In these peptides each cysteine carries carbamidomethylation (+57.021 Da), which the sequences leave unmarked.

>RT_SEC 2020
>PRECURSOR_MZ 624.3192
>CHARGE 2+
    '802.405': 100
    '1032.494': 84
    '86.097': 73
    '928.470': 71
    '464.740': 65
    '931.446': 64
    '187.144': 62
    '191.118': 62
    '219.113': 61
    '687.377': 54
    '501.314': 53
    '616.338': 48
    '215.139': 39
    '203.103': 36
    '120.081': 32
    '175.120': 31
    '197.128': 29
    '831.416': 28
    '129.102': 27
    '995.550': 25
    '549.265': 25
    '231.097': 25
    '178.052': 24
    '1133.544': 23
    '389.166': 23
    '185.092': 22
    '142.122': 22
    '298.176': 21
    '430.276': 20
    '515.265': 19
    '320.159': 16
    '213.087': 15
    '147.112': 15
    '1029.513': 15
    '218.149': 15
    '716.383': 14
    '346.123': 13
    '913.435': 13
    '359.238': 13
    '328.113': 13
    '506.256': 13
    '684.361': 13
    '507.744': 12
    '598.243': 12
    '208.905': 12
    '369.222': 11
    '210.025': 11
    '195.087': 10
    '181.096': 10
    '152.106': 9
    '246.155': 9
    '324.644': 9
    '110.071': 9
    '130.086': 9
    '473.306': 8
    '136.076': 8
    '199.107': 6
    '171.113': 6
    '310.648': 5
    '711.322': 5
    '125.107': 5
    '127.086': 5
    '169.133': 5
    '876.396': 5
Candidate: LTTEDADAALAR selected as M+1
Chance of being right: 0.90
Mods: none
Matched intensity: 54%
Backbone bonds with an ion: 11 of 11
Interpreted peaks:
y_8 802.405
y_10 1032.494
imm. L/I 86.097
y_9 931.446
a_2 187.144
y_7 687.377
y_5 501.314
y_6 616.338
b_2 215.139
int. TT 203.103
y_1 175.120
b_2-H2O 197.128
int. TE 231.097
y_11 1133.544
int. TT-H2O 185.092
b_3-H2O 298.176
y_4 430.276
int. TE-H2O 213.087
int. TED 346.123
y_9-H2O 913.435
y_3 359.238
int. TED-H2O 328.113
y_10-H2O²⁺ 507.744
y_2 246.155
Likely interfering peptide: GHGATSHEVPTISVEPPR, charge 3, m/z 624.32; its peaks: b_2 195.087, y_3 369.222, y_6 684.361, b_9 876.396, y_9 995.550

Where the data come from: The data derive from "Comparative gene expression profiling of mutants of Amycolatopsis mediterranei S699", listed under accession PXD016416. Species: Amycolatopsis mediterranei S699. Recorded for this sample: material: cells. Proteolytic enzyme: trypsin. Spectra from Q Exactive.